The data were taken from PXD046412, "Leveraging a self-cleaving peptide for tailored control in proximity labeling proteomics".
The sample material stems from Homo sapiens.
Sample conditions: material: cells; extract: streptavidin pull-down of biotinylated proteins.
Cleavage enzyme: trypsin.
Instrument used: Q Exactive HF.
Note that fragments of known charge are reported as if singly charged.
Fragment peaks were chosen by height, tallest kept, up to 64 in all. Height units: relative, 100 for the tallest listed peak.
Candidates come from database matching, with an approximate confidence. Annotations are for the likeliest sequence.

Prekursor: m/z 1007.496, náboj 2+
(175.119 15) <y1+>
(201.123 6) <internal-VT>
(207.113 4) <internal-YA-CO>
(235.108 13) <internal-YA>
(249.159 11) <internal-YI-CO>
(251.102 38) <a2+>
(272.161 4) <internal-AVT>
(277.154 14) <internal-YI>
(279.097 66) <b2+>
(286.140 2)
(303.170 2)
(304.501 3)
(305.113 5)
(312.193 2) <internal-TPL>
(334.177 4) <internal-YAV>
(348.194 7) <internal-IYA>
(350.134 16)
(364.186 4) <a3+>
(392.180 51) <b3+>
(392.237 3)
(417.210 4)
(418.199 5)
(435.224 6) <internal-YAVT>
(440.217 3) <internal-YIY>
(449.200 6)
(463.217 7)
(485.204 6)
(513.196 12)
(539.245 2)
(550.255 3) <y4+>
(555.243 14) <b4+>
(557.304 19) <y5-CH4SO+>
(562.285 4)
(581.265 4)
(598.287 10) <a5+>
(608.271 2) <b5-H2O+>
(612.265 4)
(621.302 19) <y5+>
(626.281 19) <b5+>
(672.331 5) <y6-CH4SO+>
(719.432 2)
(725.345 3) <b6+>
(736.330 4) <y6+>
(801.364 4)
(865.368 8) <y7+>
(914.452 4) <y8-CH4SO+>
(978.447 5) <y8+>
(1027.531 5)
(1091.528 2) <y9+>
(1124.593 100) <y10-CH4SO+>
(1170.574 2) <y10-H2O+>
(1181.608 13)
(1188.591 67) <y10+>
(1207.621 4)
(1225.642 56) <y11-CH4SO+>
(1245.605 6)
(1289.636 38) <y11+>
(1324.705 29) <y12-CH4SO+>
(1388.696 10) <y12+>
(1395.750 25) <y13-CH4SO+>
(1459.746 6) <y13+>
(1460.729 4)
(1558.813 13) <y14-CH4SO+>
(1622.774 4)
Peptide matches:
* DYIYAVTPLLEDALM(ox)DR, 0.99
Calculated monoisotopic mass: 2012.9765 Da | Intensity explained: 85% | Taxon: Homo sapiens | Order not fixed by the main ion series: D1-Y2, L14-D16